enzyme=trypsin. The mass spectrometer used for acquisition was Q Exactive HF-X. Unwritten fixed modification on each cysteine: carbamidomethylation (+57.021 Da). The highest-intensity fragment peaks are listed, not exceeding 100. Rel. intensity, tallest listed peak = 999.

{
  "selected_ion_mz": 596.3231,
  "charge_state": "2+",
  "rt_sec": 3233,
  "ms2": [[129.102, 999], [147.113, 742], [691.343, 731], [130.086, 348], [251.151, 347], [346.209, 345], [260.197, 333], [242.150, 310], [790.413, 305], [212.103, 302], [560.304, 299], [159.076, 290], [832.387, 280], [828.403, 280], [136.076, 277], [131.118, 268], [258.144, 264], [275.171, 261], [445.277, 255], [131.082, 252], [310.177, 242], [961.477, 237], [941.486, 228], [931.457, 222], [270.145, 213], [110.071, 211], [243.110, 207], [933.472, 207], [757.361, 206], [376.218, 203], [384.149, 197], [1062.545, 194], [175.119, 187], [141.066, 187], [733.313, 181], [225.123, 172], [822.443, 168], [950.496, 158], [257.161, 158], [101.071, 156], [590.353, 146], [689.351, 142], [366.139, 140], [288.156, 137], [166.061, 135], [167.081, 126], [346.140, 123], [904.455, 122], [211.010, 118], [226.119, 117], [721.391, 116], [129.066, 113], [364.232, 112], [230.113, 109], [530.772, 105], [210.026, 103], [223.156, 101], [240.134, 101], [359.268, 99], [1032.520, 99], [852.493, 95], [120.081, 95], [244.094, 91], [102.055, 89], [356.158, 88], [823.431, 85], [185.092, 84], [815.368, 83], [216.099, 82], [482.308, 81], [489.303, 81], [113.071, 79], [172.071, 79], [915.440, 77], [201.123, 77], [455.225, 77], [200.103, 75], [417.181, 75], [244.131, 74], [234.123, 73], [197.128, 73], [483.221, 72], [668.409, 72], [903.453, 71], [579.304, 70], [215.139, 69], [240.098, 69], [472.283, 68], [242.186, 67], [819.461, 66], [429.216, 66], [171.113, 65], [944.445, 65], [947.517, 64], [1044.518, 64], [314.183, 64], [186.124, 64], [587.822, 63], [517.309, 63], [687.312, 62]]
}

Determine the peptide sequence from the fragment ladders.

The 2+ precursor at m/z 596.3231 corresponds to a neutral mass of 1190.632 Da.

In the y series, reading runs from the C-terminus and begins at water plus a proton (19.018):
y1 147.113: +128.095 = K
y2 275.171: +128.058 = Q
y3 376.218: +101.047 = T
y4 489.303: +113.085 = L/I
y5 590.353: +101.050 = T
y6 721.391: +131.038 = M
y7 822.443: +101.052 = T
y8 950.496: +128.053 = Q
From the last y ion up to MH+: 241.14 = maybe L/I + Q; order not shown

That gives [241.14]QTMTLTQK; these steps do not settle the rest. Leu and Ile weigh the same, so both are written L.

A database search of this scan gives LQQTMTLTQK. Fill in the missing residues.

LQ accounts for the 241.14 gap (calc. 241.143).
Total: 1190.633 Da calculated, 1190.632 Da from the precursor.

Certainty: high
Explained peaks: 101.071 = immonium Q; 129.102 = y1-H2O; 130.086 = y1-NH3; 147.113 = y1; 225.123 = b2-NH3; 242.150 = b2; 257.161 = y2-H2O; 258.144 = y2-NH3; 275.171 = y2; 376.218 = y3; 489.303 = y4; 530.772 = y9-H2O++; 590.353 = y5; 721.391 = y6; 822.443 = y7; 933.472 = y8-NH3; 950.496 = y8
Looks chimeric with: KDQMTEVVLK, charge 2, m/z 595.83; its peaks: 244.131 = b2; 260.197 = y2; 359.268 = y3; 819.461 = y7; 832.387 = b7; 931.457 = b8; 947.517 = y8; 1062.545 = y9